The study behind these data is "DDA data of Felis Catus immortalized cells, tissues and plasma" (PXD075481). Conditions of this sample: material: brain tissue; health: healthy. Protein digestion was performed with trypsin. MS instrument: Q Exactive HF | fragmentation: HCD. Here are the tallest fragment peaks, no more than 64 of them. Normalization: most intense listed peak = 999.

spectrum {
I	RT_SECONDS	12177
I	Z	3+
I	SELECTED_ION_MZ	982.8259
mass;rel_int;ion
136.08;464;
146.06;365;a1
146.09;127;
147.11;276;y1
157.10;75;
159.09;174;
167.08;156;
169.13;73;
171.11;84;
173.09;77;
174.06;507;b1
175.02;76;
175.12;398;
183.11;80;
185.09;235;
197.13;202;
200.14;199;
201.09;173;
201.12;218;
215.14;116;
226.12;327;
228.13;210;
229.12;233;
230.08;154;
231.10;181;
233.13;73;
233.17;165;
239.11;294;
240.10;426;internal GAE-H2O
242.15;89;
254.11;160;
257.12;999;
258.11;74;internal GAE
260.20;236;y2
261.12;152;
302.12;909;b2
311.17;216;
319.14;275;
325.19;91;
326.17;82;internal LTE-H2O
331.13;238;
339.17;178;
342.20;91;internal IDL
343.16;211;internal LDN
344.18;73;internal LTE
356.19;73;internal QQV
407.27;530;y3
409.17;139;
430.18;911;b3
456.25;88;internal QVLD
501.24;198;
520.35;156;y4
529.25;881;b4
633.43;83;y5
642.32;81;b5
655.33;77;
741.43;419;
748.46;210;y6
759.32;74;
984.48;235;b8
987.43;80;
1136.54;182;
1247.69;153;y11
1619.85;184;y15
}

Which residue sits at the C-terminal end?
Lysine, written K.

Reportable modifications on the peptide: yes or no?
Yes - acetylation on the N-terminus.

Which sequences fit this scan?
1. [+42.0106]-MQQVLDNLTELPSSTGAEEIDLIFLK	99%

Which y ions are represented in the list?
y1, y2, y3, y4, y5, y6, y11 and y15.

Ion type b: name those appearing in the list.
b1, b2, b3, b4, b5 and b8.

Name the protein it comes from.
Membrane palmitoylated protein 6 (PALS2, A0ABI7XU14), residues 19 to 44.